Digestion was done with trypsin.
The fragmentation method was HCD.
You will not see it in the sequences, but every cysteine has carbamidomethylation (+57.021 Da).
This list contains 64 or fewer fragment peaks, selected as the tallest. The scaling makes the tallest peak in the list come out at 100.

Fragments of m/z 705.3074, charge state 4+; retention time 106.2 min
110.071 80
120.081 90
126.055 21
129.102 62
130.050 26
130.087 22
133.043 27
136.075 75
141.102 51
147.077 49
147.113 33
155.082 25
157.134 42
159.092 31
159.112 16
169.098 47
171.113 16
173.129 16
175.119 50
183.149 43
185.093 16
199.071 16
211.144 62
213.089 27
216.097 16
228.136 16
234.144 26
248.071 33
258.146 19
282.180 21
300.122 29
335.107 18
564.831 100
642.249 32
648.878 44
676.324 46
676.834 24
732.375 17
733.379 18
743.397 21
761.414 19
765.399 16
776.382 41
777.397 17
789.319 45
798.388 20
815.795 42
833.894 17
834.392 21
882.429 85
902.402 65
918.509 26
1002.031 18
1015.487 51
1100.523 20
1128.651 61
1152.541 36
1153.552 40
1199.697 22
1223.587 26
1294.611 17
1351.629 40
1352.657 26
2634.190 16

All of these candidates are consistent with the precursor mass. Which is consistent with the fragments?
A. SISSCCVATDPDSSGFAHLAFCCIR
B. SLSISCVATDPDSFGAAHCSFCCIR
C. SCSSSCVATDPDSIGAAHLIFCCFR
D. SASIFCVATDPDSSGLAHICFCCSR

C; SCSSSCVATDPDSIGAAHLIFCCFR. b and y ions matched in the spectrum: 4 for A, 1 for B, 15 for C and 1 for D.

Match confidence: very strong
Ion assignments: y1 = 175.12; y4 = 642.25; y5 = 789.32; y6 = 902.40; y7 = 1015.49; y8 = 1152.54; y9 = 1223.59; y10 = 1294.61; y11 = 1351.63; y11++ = 676.32; y13++ = 776.38; y14++ = 833.89; y15++ = 882.43; b2 = 248.07; b3 = 335.11; internal-SIG = 258.15; internal-PDS = 300.12; H immonium = 110.07; F immonium = 120.08; C(cam) immonium = 133.04; y14++ isotope = 834.39; y8 isotope = 1153.55